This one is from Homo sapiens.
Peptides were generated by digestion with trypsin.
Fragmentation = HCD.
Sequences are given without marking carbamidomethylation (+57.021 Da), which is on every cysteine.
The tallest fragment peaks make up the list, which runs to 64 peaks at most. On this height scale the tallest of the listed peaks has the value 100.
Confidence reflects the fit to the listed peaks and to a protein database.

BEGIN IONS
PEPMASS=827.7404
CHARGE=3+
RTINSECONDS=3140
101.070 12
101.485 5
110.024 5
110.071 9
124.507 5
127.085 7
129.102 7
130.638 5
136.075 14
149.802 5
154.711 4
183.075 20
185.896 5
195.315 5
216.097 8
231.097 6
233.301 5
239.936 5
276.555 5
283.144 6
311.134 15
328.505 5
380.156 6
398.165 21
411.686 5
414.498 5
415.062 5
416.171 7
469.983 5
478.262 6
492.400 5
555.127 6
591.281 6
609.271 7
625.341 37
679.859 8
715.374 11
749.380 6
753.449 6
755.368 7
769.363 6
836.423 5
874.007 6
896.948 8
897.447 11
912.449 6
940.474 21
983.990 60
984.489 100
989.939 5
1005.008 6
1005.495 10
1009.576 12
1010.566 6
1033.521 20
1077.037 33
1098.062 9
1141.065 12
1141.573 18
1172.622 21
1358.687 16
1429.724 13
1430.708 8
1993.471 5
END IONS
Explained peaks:
* 625.341 = y6+
* 1172.622 = y10+
* 1358.687 = y11+
* 679.859 = y11++
* 1429.724 = y12+
* 715.374 = y12++
* 896.948 = y15++
* 940.474 = y16++
* 983.990 = y17++
* 1033.521 = y18++
* 1077.037 = y19++
* 1141.065 = y20++
* 416.171 = b4+
* 183.075 = b2-H2O+
* 311.134 = b3-H2O+
* 398.165 = b4-H2O+
* 216.097 = int SQ
* 101.070 = Imm-Q
* 136.075 = Imm-Y
* 897.447 = y15++ M+1
* 984.489 = y17++ M+1
* 1141.573 = y20++ M+1
Likeliest peptide: (ac)-ASQSVSSSYLAWYQQKPGQAPR
Match confidence: 99%
Other candidates: none
Modified residues: acetylation on the N-terminus
Calculated monoisotopic mass: 2480.2084 Da
Explained intensity: 66%
Backbone bonds with an ion: 10 of 21
Source protein: Immunoglobulin kappa variable 3-20 (IGKV3-20, P01619)
Measured neutral mass: 2480.199 Da